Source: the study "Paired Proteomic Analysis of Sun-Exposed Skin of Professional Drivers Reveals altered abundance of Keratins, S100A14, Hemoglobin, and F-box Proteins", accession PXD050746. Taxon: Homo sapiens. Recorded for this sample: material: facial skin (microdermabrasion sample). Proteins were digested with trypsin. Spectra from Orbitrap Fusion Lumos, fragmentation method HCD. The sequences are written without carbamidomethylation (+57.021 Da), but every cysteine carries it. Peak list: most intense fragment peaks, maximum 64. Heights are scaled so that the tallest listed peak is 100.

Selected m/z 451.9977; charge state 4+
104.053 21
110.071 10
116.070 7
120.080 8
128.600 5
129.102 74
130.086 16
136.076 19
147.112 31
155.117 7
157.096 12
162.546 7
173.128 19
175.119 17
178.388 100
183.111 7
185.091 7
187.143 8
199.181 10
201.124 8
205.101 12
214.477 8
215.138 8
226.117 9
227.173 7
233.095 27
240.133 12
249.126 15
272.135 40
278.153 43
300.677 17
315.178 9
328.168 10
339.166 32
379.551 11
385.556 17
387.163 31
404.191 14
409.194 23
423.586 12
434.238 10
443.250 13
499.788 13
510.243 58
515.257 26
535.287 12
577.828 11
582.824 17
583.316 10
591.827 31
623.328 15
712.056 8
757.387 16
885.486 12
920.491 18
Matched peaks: 147.112: y1, 278.153: y2, 409.194: y3, 205.101: y3++, 510.243: y4, 623.328: y5, 920.491: y8, 272.135: b2, 387.163: b3, 515.257: b4, 757.387: b6, 885.486: b7, 443.250: b7++, 535.287: b9++, 591.827: b10++, 129.102: y1-H2O, 130.086: y1-NH3, 249.126: b4-H2O++, 434.238: b7-H2O++, 582.824: b10-H2O++, 583.316: b10-NH3++, 157.096: int PS-CO, 173.128: int SL-CO, 183.111: int SL-H2O, 185.091: int PS, 187.143: int LT-CO, 201.124: int SL, 215.138: int LT, 233.095: int TM, 104.053: immonium M
Match: RDDKIEKPSLLTMMK - 99%
PTMs: none | Molecular formula: C77H137N21O24S2 | Error: +1.7 ppm | Explained intensity: 63% | Bonds covered: 11 of 14 | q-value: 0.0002 | Species: Homo sapiens | Precursor neutral mass: 1803.962 Da | Order not shown by the fragments: R1-D2, I5-E6, P8-S9